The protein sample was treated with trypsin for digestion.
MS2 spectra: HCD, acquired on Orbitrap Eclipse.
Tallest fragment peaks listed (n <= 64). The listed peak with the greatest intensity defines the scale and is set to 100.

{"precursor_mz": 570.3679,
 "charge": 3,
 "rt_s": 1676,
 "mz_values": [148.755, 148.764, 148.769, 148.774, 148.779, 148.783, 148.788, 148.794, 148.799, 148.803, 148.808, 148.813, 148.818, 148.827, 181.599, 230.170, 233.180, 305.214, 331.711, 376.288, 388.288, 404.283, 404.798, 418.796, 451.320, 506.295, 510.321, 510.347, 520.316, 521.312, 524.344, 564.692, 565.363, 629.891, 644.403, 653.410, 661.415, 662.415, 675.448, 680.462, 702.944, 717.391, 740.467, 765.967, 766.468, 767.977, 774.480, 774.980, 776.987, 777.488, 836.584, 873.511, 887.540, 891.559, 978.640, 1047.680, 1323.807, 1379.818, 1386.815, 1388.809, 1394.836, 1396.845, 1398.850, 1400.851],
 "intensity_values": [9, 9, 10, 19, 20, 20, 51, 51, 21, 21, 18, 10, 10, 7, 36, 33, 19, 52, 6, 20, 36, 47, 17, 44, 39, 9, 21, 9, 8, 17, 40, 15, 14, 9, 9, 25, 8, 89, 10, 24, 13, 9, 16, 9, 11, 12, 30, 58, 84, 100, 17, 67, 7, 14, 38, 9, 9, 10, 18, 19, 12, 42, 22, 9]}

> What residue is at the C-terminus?
K (lysine).

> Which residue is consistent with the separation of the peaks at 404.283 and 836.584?
It works out to 432.301, which fits lysine (K) with a TMTpro tag (residue mass 432.302).

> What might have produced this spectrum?
(tmtpro)-VK(tmtpro)PNPNK(tmtpro)
Est. probability: 98%
Next best: none

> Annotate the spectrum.
662.415 = y3+, 873.511 = y5+, 305.214 = cleaved tag, 404.283 = b1+, 418.796 = b2++, 524.344 = b4++, 451.320 = y1+, 653.410 = y6++, 376.288 = a1+, 836.584 = b2+, 564.692 = precursor-NH3+++, 565.363 = y2+, 1047.680 = b4+, 629.891 = b6++, 644.403 = y3-H2O+, 331.711 = y3++

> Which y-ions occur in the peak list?
y1, y2, y3, y5 and y6.